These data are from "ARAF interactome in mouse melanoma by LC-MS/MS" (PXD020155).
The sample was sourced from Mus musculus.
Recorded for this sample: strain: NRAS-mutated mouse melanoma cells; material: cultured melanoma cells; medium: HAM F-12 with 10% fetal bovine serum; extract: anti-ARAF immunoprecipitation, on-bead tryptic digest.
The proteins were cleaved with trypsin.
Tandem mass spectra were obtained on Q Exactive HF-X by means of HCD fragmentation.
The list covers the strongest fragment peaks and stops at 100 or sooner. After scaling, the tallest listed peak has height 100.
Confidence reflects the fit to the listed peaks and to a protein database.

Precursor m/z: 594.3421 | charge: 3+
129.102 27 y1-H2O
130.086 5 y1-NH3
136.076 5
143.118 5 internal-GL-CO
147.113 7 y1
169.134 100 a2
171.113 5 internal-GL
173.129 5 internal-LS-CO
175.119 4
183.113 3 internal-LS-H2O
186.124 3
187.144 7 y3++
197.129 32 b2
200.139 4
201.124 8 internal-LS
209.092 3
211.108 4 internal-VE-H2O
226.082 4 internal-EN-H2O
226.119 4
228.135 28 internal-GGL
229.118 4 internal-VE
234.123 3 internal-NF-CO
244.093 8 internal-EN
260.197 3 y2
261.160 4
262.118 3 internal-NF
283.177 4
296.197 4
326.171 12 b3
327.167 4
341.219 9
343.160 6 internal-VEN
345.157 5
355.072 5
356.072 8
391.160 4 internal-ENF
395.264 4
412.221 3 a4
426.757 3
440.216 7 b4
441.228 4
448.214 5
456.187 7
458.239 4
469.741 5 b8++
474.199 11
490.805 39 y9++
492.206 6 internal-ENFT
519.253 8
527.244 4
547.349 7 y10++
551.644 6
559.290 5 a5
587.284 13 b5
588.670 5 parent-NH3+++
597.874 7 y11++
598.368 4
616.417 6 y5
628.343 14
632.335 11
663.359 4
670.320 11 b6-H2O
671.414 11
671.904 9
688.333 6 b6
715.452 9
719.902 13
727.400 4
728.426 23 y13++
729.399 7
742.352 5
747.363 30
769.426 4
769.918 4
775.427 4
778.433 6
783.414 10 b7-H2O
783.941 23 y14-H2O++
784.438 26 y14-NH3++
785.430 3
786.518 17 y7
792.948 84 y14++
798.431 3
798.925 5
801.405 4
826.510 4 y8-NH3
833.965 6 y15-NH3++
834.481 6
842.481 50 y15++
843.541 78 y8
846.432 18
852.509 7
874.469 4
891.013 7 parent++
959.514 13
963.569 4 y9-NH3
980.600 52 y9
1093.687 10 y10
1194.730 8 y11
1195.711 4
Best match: PVENFTIHGGLSRILK
Match confidence: 99%
Elemental formula: C81H133N23O22
Mass error: +2.8 ppm
Share of listed intensity explained: 71%
Source protein: 2-oxoglutarate dehydrogenase complex component E1 (Ogdh, Q60597)
Neutral mass: 1780.004 Da